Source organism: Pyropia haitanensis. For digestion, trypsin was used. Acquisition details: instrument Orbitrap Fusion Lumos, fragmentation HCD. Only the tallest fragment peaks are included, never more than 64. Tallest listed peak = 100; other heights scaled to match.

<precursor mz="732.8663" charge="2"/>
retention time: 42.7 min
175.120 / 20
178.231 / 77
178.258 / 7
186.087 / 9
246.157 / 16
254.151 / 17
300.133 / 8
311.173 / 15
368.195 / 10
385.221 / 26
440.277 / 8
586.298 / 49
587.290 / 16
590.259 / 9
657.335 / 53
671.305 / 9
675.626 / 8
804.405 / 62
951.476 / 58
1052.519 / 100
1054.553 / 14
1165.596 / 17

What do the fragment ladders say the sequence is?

At charge 2+, a precursor m/z of 732.8663 gives a neutral mass of 1463.718 Da.

Series: y; read from: C-terminus; start: water plus a proton (19.018):
y1 175.120: +156.102 = R
y2 246.157: +71.037 = A
y? 586.298: +340.141 = a gap that this step does not resolve
y? 657.335: +71.037 = A
y? 804.405: +147.070 = F
y? 951.476: +147.071 = F
y? 1052.519: +101.043 = T
y? 1165.596: +113.077 = L/I
Delta (MH+ - last y): 299.13 = a gap that this step does not resolve

b ladder, starting at 1.007 for a proton, read from the N-terminus:
b? 186.087: +185.080 = a gap that could be A + N, or G + Q
b? 300.133: +114.046 = a gap consistent with N, or G + G

That gives <185.080><114.046>LTFFA<340.141>AR; these steps do not settle the rest. L is written for L/I.

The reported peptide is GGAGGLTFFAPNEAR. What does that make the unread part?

Gap 185.080 -> GGA (185.080)
Gap 114.046 -> GG (114.043)
Gap 340.141 -> PNE (340.138)
Total: 1463.716 Da calculated, 1463.718 Da from the precursor.

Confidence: 99%
Peaks accounted for:
175.12,y1
186.09,b3
246.16,y2
300.13,b5
586.30,y5
657.34,y6
804.41,y7
951.48,y8
1052.52,y9
1165.60,y10